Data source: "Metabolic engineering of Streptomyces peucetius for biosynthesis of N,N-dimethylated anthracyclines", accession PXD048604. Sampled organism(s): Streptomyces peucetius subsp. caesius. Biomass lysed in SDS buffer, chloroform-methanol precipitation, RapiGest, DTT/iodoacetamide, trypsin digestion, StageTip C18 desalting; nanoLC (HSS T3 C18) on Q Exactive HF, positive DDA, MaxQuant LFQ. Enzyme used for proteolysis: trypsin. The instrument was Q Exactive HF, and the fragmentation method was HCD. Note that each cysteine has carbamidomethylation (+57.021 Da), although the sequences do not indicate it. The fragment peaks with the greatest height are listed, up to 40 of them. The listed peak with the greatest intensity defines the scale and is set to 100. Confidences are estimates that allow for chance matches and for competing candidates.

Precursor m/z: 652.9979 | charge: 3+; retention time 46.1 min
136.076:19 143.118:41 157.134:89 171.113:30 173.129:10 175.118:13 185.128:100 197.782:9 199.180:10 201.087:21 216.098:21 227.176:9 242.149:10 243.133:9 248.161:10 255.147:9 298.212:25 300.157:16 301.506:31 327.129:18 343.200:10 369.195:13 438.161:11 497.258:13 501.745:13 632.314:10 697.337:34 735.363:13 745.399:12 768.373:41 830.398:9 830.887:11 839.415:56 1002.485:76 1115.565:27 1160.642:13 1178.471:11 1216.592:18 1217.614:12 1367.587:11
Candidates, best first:
- ALLAEDGATLYAAAEQHGR (99%)
Modified residues: none | Calculated monoisotopic mass: 1955.9701 Da | Error: +0.9 ppm | Matched intensity: 65% | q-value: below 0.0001 | Protein: Homoserine dehydrogenase (OGH68_24980, A0ABY6IKF8) | Protein positions: 107-125 | Organism: Streptomyces peucetius | Observed mass: 1955.972 Da | Order not shown by the fragments: A1-L2, A4-A8, A14-E15, H17-G18
Annotated peaks:
136.076 19 Imm-Y
143.118 41 unknown
157.134 89 a2
171.113 30 unknown
173.129 10 unknown
175.118 13 y1
185.128 100 b2
197.782 9 unknown
199.180 10 LL-CO internal
201.087 21 AE internal
216.098 21 unknown
227.176 9 LL internal
242.149 10 unknown
243.133 9 unknown
248.161 10 unknown
255.147 9 unknown
298.212 25 b3
300.157 16 unknown
301.506 31 unknown
327.129 18 unknown
343.200 10 GATL internal
369.195 13 y3
438.161 11 unknown
497.258 13 y4
501.745 13 y9²⁺
632.314 10 unknown
697.337 34 y6
735.363 13 unknown
745.399 12 unknown
768.373 41 y7
830.398 9 y16²⁺
830.887 11 unknown
839.415 56 y8
1002.485 76 y9
1115.565 27 y10
1160.642 13 unknown
1178.471 11 unknown
1216.592 18 y11
1217.614 12 unknown
1367.587 11 unknown